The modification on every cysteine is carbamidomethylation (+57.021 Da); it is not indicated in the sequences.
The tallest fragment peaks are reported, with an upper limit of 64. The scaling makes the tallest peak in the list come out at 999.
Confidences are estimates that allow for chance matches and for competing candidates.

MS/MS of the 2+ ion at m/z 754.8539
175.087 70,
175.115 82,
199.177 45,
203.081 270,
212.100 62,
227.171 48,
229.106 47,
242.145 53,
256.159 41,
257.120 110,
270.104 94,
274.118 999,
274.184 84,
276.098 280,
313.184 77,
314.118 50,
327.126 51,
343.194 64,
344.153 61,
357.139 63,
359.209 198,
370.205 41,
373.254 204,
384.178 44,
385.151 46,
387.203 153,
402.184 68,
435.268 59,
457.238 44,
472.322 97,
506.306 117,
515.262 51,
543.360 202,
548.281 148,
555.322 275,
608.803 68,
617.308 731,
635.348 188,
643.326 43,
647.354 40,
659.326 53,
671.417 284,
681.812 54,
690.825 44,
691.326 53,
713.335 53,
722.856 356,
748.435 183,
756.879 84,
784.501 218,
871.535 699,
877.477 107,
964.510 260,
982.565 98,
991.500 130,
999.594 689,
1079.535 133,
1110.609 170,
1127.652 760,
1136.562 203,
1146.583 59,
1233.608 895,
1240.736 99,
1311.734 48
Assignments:
y3: 435.268
y4: 506.306
y5: 635.348
y6: 748.435
y7: 877.477
y8: 964.510
y9: 1079.535
y10: 1136.562
y11: 1233.608
y11++: 617.308
y12++: 690.825
b3: 276.098
y11-NH3++: 608.803
y12-H2O++: 681.812
precursor-CH4SO++: 722.856
int. PGDS: 357.139
y12++ 13C: 691.326
Suggested sequence: AGM[+15.9949]PGDSEIEAFIR
Confidence: very strong
Molecular formula: C64H101N17O23S
Monoisotopic mass: 1507.6977 Da
Mass error: -2.9 ppm
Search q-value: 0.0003
Protein's organism: Pseudomonas phage
Precursor neutral mass: 1507.693 Da
Stretches of unproven order: A1-G2, F12-R14

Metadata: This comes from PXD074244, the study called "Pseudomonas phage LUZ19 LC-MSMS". The biological material was derived from Pseudomonas phage LUZ19. Proteolysis: trypsin. Measured on impact II.